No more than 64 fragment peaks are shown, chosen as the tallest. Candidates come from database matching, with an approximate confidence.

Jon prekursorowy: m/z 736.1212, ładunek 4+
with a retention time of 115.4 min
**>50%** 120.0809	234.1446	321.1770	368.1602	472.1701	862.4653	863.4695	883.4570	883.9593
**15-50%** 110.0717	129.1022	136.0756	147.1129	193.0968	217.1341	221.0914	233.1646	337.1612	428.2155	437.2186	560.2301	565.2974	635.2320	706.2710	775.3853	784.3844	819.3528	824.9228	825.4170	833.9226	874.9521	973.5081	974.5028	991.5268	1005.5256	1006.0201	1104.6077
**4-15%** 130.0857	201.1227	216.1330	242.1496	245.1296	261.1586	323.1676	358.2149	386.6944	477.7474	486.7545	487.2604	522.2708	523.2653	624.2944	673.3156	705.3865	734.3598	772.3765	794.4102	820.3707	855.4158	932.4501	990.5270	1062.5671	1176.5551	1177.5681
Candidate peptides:
  NNHGHIVTVASAAGHTVVPFLLAYC[+47.9847]SSK [0.90]
Error: +0.2 ppm
Matched intensity: 68%
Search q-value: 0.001
From protein: Estradiol 17-beta-dehydrogenase 11 (Hsd17b11, Q9EQ06)
Residues: 162-189
Measured neutral mass: 2940.456 Da
Stretches of unproven order: N1-H5, S11-T16, P19-F20
Annotation:
b18^2 13C 883.9593
imm F 120.0809
y2 234.1446
b18^2 883.4570
y3 321.1770
y4 472.1701
y6 706.2710
b20^2 13C 1006.0201
imm Y 136.0756
b17-17^2 825.4170
b8-18^2 428.2155
y7 819.3528
b5 560.2301
y5 635.2320
b17^2 833.9226
b8^2 437.2186
y1-18 129.1022
b16^2 784.3844
y1 147.1129
b20^2 1005.5256
internal FL-28 233.1646
b6^2 337.1612
imm H 110.0717
internal PF-28 217.1341
b17-18^2 824.9228
b18-17^2 874.9521
b16-18^2 775.3853
b7^2 386.6944
y10 13C 1177.5681
y10 1176.5551
b6 673.3156
internal PF 245.1296
internal PFL 358.2149
y8 932.4501
internal VT 201.1227
b9-18^2 477.7474
y1-17 130.0857
internal FL 261.1586
y2-18 216.1330
b10^2 522.2708
b7 772.3765
b16^3 523.2653
b9^2 486.7545
b8-18 855.4158

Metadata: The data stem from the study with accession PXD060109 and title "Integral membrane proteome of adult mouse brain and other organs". Taxon: Mus musculus. Sample details: genotype: wild type; material: intestine; extract: integral membrane fraction (carbonate-extracted); time: adult. Proteins were proteolysed with trypsin.